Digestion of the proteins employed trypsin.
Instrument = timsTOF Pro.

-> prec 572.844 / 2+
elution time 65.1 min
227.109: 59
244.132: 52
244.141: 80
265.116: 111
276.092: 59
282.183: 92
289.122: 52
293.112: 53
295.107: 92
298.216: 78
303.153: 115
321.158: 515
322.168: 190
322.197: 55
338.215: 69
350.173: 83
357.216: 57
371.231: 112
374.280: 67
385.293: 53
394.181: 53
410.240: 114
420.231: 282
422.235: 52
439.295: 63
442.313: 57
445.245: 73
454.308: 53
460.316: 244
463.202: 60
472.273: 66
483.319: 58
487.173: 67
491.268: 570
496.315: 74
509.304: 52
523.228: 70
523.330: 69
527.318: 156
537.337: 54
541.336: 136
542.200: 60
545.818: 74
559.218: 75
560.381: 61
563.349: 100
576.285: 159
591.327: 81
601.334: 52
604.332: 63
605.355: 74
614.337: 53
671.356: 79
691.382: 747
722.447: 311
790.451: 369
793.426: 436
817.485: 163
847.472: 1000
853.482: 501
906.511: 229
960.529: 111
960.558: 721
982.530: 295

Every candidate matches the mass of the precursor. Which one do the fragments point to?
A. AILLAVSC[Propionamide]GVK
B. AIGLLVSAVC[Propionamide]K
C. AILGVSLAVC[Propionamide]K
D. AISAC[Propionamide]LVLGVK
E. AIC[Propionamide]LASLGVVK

Answer: C
Matching the b and y ions to the spectrum gives 3 for A, 5 for B, 10 for C, 1 for D and 1 for E.

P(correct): 0.99
Labelled peaks: y2 = 321.158, y3 = 420.231, y4 = 491.268, y6 = 691.382, y7 = 790.451, y8 = 847.472, y9 = 960.558, b3 = 298.216, b5 = 454.308, b6 = 541.336, y9-NH3++ = 472.273, b6-H2O = 523.330, internal GVS = 244.132, internal LGVS = 357.216, internal VSLA = 371.231